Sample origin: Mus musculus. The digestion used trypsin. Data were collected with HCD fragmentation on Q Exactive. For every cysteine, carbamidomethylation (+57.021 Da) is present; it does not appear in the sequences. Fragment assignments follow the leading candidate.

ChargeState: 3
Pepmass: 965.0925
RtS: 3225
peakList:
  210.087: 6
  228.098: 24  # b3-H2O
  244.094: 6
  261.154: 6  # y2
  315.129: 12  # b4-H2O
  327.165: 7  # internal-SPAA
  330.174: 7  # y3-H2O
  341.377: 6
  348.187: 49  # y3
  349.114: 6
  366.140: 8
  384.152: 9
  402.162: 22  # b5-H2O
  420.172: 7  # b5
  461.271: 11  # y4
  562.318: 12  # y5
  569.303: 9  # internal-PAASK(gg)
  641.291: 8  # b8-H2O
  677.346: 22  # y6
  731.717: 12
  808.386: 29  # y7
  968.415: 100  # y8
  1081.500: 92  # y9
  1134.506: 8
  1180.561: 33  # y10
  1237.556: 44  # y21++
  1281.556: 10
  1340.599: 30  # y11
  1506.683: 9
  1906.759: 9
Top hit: GTSSSPAASK(gg)GTEDYCVICMDTISNK (prob. 0.90)
Modified residues: a diglycine remnant of ubiquitin on K10 | Backbone bonds with an ion: 11 of 25 | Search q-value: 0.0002 | Species: Mus musculus | Order taken from the database: G1-S5, P6-Y15, N25-K26